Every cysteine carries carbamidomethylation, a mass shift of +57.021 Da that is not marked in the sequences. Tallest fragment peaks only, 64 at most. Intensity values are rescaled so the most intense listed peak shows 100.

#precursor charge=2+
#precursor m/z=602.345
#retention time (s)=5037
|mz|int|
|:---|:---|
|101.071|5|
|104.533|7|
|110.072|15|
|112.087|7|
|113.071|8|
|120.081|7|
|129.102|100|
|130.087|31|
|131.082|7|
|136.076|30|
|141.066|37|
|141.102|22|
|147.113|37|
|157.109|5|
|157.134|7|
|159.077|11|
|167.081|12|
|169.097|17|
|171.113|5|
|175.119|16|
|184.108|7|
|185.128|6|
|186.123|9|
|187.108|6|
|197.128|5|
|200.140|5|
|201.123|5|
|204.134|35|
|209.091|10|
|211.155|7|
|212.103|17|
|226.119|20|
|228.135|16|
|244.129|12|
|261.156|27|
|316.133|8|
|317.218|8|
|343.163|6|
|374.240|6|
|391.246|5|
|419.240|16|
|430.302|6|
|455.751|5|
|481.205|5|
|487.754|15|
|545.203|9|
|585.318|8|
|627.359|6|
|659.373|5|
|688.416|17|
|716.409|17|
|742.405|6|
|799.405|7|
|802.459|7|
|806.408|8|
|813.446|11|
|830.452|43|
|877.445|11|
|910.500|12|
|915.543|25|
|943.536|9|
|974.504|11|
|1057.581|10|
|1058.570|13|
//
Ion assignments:
| m/z | ion |
|---|---|
| 147.113 | y1 |
| 261.156 | y2 |
| 374.240 | y3 |
| 419.240 | b3 |
| 716.409 | b6 |
| 830.452 | b7 |
| 943.536 | b8 |
| 1057.581 | b9 |
| 129.102 | y1-H2O |
| 130.087 | y1-NH3 |
| 244.129 | y2-NH3 |
| 585.318 | b5-H2O |
| 391.246 | a3 |
| 688.416 | a6 |
| 802.459 | a7 |
| 915.543 | a8 |
| 112.087 | Imm-R-NH3 |
| 136.076 | Imm-Y |
Possible identities: {"RVYPSINLNK": 0.99}
Modified residues: none
Formula: C54H90N16O15
Backbone bonds with an ion: 5 of 9
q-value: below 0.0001
Measured neutral mass: 1202.675 Da
Order taken from the database: R1-Y3, P4-I6
Apparently also in the isolation window: GTAPAM[Oxidation]NDLLGK/2 at m/z 602.31, with b2 159.077, y2 204.134, y3 317.218, y4 430.302, y6 659.373, y7 806.408, y8 877.445, y9 974.504

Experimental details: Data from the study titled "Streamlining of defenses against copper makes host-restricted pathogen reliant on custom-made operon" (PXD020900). The sample was taken from Bordetella bronchiseptica. Sample details: material: cells; medium: Stainer-Scholte medium. The peptides come from proteins digested with trypsin. The experiment used Q Exactive as its mass spectrometer.